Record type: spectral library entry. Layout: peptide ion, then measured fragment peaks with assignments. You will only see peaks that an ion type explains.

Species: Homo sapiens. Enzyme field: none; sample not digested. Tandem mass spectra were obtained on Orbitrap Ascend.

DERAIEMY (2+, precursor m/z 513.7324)
136.076 211 immonium Y
182.081 313 y1
217.082 118 a2
233.095 15 internal EM-CO
245.077 106 b2
261.091 12 internal EM
313.122 97 y2
357.675 14 b6++
384.152 11 b3-NH3
401.179 36 b3
444.220 15 a4
455.188 20 b4-NH3
470.273 31 internal ERAI
472.216 52 b4
557.306 67 a5
568.273 11 b5-NH3
585.300 153 b5
686.347 105 a6
714.342 999 b6
782.390 19 y6
817.388 160 a7
827.375 13 b7-H2O
845.383 599 b7
Assignment confidence: near certain, 99%

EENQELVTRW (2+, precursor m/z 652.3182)
159.092 86 immonium W
205.098 110 y1
231.098 103 a2
241.082 165 b2-H2O
259.093 103 b2
342.204 153 internal ELV
355.125 266 b3-H2O
361.199 172 y2
372.153 155 internal ENQ
373.133 68 b3
457.744 56 y7-NH3++
462.247 530 y3
470.260 72 internal QELV
483.184 206 b4-H2O
561.315 826 y4
612.226 187 b5-H2O
674.399 999 y5
803.441 805 y6
914.479 76 y7-NH3
931.503 371 y7
1045.545 316 y8
Assignment confidence: near certain, 99%

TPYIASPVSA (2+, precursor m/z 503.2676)
136.076 330 immonium Y
159.077 166 y2-H2O
177.087 999 y2
284.160 130 internal SPV
355.197 69 y4-H2O
362.172 284 b3
445.244 136 internal PYIA
447.259 79 a4
475.255 241 b4
518.294 64 a5
528.284 59 b5-H2O
531.273 91 y6
532.278 296 internal PYIAS
546.294 179 b5
615.314 713 b6-H2O
633.324 817 b6
644.359 92 y7
702.377 72 a7
712.370 113 b7-H2O
730.382 71 b7
801.450 69 a8
811.433 106 b8-H2O
829.445 392 b8
Assignment confidence: near certain, 99%

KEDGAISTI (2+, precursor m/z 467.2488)
132.102 297 y1
215.139 210 y2-H2O
233.150 567 y2
240.134 106 b2-H2O
244.094 109 internal DGA
258.145 67 b2
302.171 111 y3-H2O
342.172 129 b7-H2O++
357.178 109 internal DGAI
373.136 149 internal EDGA
373.170 72 b3
373.211 75 internal AIST
430.195 49 b4
473.235 53 a5
483.222 125 b5-H2O
484.207 77 b5-NH3
501.231 804 b5
586.320 253 a6
596.305 105 b6-H2O
614.315 999 b6
683.337 507 b7-H2O
701.346 400 b7
774.404 91 a8
784.384 524 b8-H2O
802.395 628 b8
Assignment confidence: near certain, 99%

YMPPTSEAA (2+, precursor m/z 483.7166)
136.076 604 immonium Y
161.092 326 y2
267.117 605 a2
295.112 148 b2
296.161 364 internal PPT
383.192 89 internal PPTS
512.236 999 internal PPTSE
575.267 66 y6
583.273 488 internal PPTSEA
590.265 64 b5
659.289 193 b6-H2O
672.320 946 y7
677.296 126 b6
788.331 159 b7-H2O
806.338 830 b7
877.377 149 b8
Assignment confidence: near certain, 99%

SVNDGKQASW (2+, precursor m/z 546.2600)
159.092 104 immonium W
159.113 999 a2
186.124 36 internal GK
187.108 138 b2
200.103 16 internal QA
202.083 18 internal ND-CO
205.097 227 y1
230.077 47 internal ND
274.118 21 y2-H2O
283.140 11 b3-H2O
287.099 13 internal NDG
292.130 194 y2
301.151 36 b3
314.183 12 internal GKQ
385.220 25 internal GKQA
398.169 19 b4-H2O
399.154 12 b4-NH3
415.194 31 internal NDGK
415.231 20 internal KQAS
416.176 21 b4
429.210 14 internal DGKQ
473.218 21 y4-H2O
491.226 33 y4
601.296 17 b6
619.322 32 y5
658.334 19 y6-H2O
676.342 246 y6
711.342 22 b7-H2O
712.333 12 b7-NH3
729.353 53 b7
773.362 18 y7-H2O
782.379 15 b8-H2O
783.367 43 b8-NH3
791.369 223 y7
800.391 87 b8
869.411 58 b9-H2O
870.395 77 b9-NH3
887.415 200 b9
888.393 134 y8-NH3
905.412 955 y8
Assignment confidence: near certain, 99%